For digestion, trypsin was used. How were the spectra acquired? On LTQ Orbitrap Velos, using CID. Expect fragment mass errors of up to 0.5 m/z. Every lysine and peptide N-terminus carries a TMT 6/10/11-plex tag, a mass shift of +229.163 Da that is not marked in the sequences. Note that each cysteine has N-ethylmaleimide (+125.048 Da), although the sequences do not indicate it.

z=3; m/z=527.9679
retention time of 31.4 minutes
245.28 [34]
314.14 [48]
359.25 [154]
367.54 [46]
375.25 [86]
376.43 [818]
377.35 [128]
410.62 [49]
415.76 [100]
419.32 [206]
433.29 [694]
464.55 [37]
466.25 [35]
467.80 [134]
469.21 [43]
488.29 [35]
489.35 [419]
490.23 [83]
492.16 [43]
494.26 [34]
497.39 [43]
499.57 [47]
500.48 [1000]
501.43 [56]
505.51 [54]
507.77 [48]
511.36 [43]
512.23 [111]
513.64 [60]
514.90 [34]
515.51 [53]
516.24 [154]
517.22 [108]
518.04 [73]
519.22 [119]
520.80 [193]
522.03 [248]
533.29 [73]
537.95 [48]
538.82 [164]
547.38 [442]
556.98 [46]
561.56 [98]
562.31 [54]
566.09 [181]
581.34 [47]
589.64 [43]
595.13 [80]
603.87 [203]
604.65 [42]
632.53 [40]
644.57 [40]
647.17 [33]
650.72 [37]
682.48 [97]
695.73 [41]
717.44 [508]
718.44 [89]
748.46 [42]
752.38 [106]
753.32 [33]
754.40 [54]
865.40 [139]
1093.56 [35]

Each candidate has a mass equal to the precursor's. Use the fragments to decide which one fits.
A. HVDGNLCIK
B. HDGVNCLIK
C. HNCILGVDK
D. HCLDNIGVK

Candidate A, HVDGNLCIK. b and y ions with a match: 16 for A, 12 for B, 5 for C and 6 for D.

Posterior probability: 99%
Annotation: y2²⁺ at 245.28 | y1-NH3 or y3²⁺ at 359.25 | y1 or b5²⁺ at 376.43 | y4²⁺ at 415.76 | b6²⁺ at 433.29 | b2 at 466.25 | y2 at 489.35 | y2 13C at 490.23 | precursor-H2O³⁺ at 522.03 | b7²⁺ at 547.38 | b3 at 581.34 | b8²⁺ at 603.87 | y3 at 717.44 | y3 13C at 718.44 | b5 at 752.38 | b5 13C at 753.32 | b6 at 865.40 | b7 at 1093.56